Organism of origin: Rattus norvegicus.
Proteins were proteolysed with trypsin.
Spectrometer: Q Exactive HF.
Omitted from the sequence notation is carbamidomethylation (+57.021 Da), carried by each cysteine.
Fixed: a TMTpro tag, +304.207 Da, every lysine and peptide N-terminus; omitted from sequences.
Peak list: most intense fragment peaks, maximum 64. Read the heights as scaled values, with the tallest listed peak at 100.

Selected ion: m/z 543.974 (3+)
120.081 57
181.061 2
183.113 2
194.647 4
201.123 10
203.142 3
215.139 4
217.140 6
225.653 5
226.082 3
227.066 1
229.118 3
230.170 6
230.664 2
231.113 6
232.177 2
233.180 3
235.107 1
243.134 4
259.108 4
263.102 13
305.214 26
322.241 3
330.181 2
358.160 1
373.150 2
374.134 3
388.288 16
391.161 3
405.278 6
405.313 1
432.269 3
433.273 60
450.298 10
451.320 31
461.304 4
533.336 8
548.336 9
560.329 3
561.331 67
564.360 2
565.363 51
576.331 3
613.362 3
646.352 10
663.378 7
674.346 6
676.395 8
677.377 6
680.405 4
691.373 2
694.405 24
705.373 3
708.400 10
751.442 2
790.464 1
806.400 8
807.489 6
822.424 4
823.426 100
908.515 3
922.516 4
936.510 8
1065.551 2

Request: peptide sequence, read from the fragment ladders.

Taking the precursor at m/z 543.974 with its charge of 3+, we get a neutral mass of 1628.900 Da.

We read the y series from the C-terminus, starting from water plus a proton (19.018):
y1 451.320: +432.302 = K(+304.21)
y2 565.363: +114.043 = N
y3 694.405: +129.042 = E
y4 807.489: +113.084 = L/I
y5 922.516: +115.027 = D
End of the y ladder to MH+: 707.39 = an open gap

From the N-terminus, the b series, with one proton (1.007) as its origin:
b1 433.273: +432.266 = Q with the terminal +304.21
b2 561.331: +128.058 = Q
b3 708.400: +147.069 = F
b4 823.426: +115.026 = D
b5 936.510: +113.084 = L/I
b6 1065.551: +129.041 = E
The gap from the last b ion to the whole peptide (MH+, less water) is 546.35, which corresponds to tentatively K(+304.21) + N, order unknown

The peptide QQFDLENK is the match, with a theoretical mass of 1628.902 Da. These steps cannot tell L from I.

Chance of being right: 99%
Marked peaks:
m/z 823.426: b4
m/z 561.331: b2
m/z 433.273: b1
m/z 120.081: immonium F
m/z 565.363: y2
m/z 451.320: y1
m/z 305.214: intact tag
m/z 694.405: y3
m/z 263.102: internal-FD
m/z 708.400: b3
m/z 201.123: internal-DL-CO
m/z 548.336: y2-NH3
m/z 676.395: y3-H2O
m/z 936.510: b5
m/z 806.400: b4-NH3
m/z 533.336: a2
m/z 807.489: y4
m/z 405.278: a1
m/z 677.377: y3-NH3
m/z 215.139: internal-LE-CO
m/z 680.405: a3
m/z 922.516: y5
m/z 243.134: internal-LE
m/z 391.161: internal-QFD
m/z 229.118: internal-DL
m/z 908.515: a5
m/z 1065.551: b6
m/z 691.373: b3-NH3
m/z 790.464: y4-NH3
m/z 358.160: internal-DLE
m/z 235.107: internal-FD-CO